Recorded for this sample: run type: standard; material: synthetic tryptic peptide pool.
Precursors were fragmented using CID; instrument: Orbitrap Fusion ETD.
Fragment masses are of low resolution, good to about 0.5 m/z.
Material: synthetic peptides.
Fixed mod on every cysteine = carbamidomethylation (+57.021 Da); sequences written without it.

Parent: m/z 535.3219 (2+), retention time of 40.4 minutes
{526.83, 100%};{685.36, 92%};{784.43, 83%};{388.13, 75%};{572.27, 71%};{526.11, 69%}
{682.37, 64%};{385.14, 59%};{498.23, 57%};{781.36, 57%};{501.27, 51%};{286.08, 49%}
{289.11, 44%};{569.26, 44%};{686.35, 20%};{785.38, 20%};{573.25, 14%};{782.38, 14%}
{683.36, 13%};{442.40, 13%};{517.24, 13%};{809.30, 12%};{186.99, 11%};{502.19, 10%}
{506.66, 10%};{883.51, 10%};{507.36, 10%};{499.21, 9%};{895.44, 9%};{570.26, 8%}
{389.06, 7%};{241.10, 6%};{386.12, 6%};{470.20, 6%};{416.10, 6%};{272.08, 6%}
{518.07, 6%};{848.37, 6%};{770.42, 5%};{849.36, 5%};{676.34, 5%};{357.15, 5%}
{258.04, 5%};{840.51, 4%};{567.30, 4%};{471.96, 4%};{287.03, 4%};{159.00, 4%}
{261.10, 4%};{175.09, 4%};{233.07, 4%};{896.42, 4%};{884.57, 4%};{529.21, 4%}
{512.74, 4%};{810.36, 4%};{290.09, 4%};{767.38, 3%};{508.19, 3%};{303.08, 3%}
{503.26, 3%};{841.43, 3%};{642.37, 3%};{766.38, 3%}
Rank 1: DAVVIALVNR [confident, 99%]
PTMs: none | Mass error: +0.1 ppm | Share of listed intensity explained: 81% | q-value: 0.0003 | Observed mass: 1068.629 Da | Residues the ladder does not order: D1-A2
Marked peaks: 159.00 is a2; 175.09 is y1; 186.99 is b2; 258.04 is a3; 272.08 is y2-NH3; 286.08 is b3; 289.11 is y2; 357.15 is a4; 385.14 is b4; 386.12 is b4 isotope; 388.13 is y3; 389.06 is y3 isotope; 442.40 is y8++; 470.20 is a5; 498.23 is b5; 499.21 is b5 isotope; 501.27 is y4; 502.19 is y4 isotope; 526.11 is precursor-H2O++; 569.26 is b6; 570.26 is b6 isotope; 572.27 is y5; 573.25 is y5 isotope; 682.37 is b7; 683.36 is b7 isotope; 685.36 is y6; 686.35 is y6 isotope; 766.38 is y7-H2O; 767.38 is y7-NH3; 781.36 is b8; 782.38 is b8 isotope; 784.43 is y7; 785.38 is y7 isotope; 883.51 is y8; 884.57 is y8 isotope; 895.44 is b9; 896.42 is b9 isotope